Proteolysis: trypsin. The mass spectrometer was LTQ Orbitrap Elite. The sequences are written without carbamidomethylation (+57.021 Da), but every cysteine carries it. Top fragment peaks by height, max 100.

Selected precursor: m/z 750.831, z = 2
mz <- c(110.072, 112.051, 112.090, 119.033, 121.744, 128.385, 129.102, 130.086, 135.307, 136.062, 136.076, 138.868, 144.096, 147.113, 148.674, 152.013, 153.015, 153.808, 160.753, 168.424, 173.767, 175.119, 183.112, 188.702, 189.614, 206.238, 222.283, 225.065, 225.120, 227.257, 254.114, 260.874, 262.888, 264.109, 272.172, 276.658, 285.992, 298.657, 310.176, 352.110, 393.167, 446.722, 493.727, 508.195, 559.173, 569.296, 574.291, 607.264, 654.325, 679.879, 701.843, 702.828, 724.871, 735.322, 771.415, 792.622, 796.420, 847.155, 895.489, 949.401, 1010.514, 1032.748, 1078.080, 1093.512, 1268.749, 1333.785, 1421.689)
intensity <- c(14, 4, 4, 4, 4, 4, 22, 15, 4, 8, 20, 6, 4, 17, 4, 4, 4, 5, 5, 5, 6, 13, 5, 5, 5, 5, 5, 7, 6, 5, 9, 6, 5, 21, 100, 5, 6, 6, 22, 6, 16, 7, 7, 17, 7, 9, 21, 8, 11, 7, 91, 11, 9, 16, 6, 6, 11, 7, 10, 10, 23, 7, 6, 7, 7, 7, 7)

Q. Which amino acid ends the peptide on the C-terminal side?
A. Lysine, K.

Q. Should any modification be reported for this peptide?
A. Yes, the following: phosphorylation on S1.

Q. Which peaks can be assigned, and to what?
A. y1 at 147.113, y2 at 310.176, y5 at 569.296, y7 at 796.420, y8 at 895.489, y9 at 1010.514, y10 2+ at 574.291, y1-H2O at 129.102, y1-NH3 at 130.086, b3-H3PO4 at 393.167, b4-H3PO4 at 508.195, b5-H3PO4 at 607.264, b6-H3PO4 at 735.322, b10-H3PO4 at 1093.512, precursor-H3PO4 2+ at 701.843, imm H at 110.072, imm Y at 136.076

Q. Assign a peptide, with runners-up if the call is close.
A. S[Phospho]WHDVQVSTAYK (confidence 99%)

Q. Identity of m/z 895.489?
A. At m/z 895.489: y8, corresponding to the last 8 residues (VQVSTAYK), charge 1+.